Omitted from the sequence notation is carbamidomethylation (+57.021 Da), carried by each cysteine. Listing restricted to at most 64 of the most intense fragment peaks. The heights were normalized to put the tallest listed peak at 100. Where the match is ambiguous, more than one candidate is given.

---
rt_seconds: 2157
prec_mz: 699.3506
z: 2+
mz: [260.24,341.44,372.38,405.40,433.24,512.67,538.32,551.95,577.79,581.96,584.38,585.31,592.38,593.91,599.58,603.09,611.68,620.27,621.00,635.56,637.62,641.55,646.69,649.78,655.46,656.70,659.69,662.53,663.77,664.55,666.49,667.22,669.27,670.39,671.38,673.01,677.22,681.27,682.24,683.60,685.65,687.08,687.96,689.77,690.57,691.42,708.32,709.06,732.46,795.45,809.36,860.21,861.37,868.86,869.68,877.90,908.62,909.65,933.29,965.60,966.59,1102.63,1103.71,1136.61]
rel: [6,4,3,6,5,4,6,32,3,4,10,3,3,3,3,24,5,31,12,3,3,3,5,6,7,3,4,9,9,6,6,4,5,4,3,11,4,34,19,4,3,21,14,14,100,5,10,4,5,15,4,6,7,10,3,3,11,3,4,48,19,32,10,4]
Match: ASHHGLEQYLSR
Confidence in the match: secure
Alternative assignments: none found
Modified residues: none
Chemical formula: C60H92N20O19
Monoisotopic mass: 1396.6848 Da
Precursor mass error: +1.3 ppm
Intensity explained: 49%
Cleavages seen: 8 of 11
From protein: Guided entry of tail-anchored proteins factor CAMLG (Camlg, P49070)
Residues: 145-156
Organism: Mus musculus
Peak assignments:
y4	538.32
y5 +Q	666.49
y6 +E	795.45
y7 +L	908.62
y8 +G	965.60
y9 +H	1102.63
y9++	551.95
y10++ +H	620.27
b4	433.24
b7 +GLE	732.46
b10 +QYL	1136.61
precursor-H2O++	690.57
y7 M+1	909.65
y8 M+1	966.59
y9 M+1	1103.71

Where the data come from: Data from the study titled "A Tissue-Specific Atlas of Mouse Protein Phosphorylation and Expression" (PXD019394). organism=Mus musculus. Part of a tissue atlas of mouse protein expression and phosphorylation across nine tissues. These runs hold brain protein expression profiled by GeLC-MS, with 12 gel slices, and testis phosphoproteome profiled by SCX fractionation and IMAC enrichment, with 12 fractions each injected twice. Conditions of this sample: run type: fraction series; material: brain; extract: whole proteome, in-gel tryptic digest; fraction: 9. Protein cleavage by trypsin. Precursors were fragmented using CID; instrument: LTQ Orbitrap. Fragments were measured at unit resolution, so match them within 0.5 m/z.